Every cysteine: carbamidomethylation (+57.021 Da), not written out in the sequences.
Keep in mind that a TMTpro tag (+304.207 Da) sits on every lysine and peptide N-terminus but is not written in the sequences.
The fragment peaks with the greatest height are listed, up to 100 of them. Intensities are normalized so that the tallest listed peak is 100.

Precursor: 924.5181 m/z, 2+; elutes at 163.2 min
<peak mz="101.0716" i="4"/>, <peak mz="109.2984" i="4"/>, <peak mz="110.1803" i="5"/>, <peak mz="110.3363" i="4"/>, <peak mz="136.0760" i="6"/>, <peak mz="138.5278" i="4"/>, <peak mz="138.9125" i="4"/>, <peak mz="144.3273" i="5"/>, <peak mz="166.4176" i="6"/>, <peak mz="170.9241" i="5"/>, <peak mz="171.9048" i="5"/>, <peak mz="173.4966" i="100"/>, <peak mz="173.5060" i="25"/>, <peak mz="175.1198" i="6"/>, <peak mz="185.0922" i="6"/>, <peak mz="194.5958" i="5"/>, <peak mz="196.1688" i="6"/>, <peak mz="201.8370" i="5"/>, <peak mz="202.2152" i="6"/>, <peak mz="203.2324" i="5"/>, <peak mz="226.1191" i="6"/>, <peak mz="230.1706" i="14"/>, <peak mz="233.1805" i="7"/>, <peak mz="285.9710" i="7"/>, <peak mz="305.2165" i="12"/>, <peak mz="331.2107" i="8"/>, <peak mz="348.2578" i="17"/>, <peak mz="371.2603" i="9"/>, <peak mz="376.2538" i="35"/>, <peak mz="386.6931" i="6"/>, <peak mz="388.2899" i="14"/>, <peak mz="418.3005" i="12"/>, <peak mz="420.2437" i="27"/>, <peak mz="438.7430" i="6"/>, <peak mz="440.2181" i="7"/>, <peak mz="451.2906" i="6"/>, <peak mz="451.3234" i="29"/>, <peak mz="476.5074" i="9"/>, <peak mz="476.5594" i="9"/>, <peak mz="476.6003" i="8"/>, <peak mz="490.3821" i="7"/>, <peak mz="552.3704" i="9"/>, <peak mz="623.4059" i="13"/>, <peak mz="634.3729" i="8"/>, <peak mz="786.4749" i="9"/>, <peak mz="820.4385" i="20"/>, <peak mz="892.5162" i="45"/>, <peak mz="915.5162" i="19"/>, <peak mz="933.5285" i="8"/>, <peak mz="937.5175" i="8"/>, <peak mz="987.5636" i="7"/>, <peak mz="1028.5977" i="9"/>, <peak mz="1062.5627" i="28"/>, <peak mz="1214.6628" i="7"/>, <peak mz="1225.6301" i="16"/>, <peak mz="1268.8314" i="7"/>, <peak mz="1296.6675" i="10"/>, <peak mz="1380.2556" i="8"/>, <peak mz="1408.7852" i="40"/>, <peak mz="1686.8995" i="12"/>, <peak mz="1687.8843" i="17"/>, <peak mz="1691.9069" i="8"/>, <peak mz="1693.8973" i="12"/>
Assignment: DITGELEYATK
ID confidence: 0.99
Modified residues: only the fixed ones
Formula: C70[13C]14H136N14[15N]4O27
Calculated mass: 1847.0173 Da
Bonds covered: 8 of 10
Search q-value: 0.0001
Taxon: Mus musculus
Measured neutral mass: 1847.022 Da
Labelled peaks: 451.3234 [y1], 1062.5627 [b7], 420.2437 [b1], 820.4385 [b5], 915.5162 [y5], 1225.6301 [b8], 623.4059 [y3], 305.2165 [cleaved tag], 1296.6675 [b9], 786.4749 [y4], 552.3704 [y2], 1028.5977 [y6], 933.5285 [b6], 634.3729 [b3], 1214.6628 [y8], 136.0760 [Y immonium]

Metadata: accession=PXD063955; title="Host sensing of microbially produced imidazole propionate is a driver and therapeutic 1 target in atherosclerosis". Species sampled: Mus musculus. The enzyme used for digestion was trypsin. Precursors were fragmented using HCD; instrument: Orbitrap Fusion.